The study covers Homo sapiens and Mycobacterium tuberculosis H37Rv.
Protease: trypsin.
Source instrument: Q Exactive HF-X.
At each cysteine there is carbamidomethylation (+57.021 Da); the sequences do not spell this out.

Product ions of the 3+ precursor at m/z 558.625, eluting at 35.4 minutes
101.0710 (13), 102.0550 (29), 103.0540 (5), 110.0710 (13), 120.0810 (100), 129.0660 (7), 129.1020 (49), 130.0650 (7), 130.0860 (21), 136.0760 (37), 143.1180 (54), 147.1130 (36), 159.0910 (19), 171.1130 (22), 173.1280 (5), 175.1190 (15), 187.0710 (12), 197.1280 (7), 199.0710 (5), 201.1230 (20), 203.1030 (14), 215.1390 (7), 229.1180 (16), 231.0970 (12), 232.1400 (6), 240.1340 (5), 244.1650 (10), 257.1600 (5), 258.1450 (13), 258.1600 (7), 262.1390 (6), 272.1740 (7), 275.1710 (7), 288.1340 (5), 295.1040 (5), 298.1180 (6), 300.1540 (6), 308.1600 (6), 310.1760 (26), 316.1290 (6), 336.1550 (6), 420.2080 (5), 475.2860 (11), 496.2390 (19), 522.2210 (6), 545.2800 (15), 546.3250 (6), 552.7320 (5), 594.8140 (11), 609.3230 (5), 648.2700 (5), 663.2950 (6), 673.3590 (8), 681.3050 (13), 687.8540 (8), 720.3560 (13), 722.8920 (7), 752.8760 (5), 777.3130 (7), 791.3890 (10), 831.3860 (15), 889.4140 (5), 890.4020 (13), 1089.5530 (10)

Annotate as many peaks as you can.
y1 +K at 147.1130 | y4 +GSE at 420.2080 | y6 +QD at 663.2950 | y7 +K at 791.3890 | y10 +ANI at 1089.5530 | y10^2+ at 545.2800 | y11^2+ +V at 594.8140 | y12^2+ +W at 687.8540 | b2 +GL at 171.1130 | b3 +E at 300.1540 | y1-H2O at 129.1020 | y1-NH3 at 130.0860 | y2-H2O at 258.1450 | a2 at 143.1180 | imm. Q at 101.0710 | imm. E at 102.0550 | imm. W at 159.0910

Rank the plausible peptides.
GLEWVANIKQDGSEK, 90%

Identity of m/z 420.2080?
The peak at m/z 420.2080 is y4: the last 4 residues (GSEK), charge 1+.

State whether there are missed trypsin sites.
Uncut after K9; total 1.

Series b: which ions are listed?
b2 and b3.

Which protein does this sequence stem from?
Immunoglobulin heavy variable 3-7 (IGHV3-7, P01780, Homo sapiens), residues 63 to 77.